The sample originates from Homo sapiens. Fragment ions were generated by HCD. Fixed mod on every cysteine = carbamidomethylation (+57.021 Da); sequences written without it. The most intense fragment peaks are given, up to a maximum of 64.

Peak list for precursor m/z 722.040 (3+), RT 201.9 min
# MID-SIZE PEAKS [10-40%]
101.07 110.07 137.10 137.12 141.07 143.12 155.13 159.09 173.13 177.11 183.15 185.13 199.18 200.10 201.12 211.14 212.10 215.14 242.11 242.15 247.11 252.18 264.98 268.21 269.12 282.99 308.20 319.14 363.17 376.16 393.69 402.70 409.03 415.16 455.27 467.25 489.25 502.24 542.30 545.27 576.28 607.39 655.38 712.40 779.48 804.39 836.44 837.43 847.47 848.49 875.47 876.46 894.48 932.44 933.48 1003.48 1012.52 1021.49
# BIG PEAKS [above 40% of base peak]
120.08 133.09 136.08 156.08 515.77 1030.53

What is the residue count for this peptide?
Residues: 20.

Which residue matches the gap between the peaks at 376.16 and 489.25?
The gap is 113.09, which matches leucine or isoleucine (L/I), residue mass 113.08.

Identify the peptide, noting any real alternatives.
1. QYASLTGTQALPPLFSLGYH [0.99]

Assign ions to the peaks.
y1 (156.08) | y2 (319.14) | y3 (376.16) | y4 (489.25) | y5 (576.28) | y7 (836.44) | y8 (933.48) | y8^2 (467.25) | y9 (1030.53) | y9^2 (515.77) | b3 (363.17) | b10 (1021.49) | y9-H2O (1012.52) | b5-H2O (545.27) | b8-H2O (804.39) | b9-H2O (932.44) | b10-H2O (1003.48) | a1 (101.07) | int SL-CO (173.13) | int LP-CO (183.15) | int AL (185.13) | int QA (200.10) | int SL (201.12) | int LP (211.14) | int LT (215.14) | int LPP (308.20) | int PPLF (455.27) | int PPLFS (542.30) | int PPLFSL (655.38) | imm(H) (110.07) | imm(F) (120.08) | imm(Y) (136.08)

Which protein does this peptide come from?
Neutral alpha-glucosidase AB (GANAB, Q14697), residues 378 to 397.

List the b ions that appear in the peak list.
b3 and b10.

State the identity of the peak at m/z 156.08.
m/z 156.08 corresponds to y1, i.e. the last residue (H), charge 1+.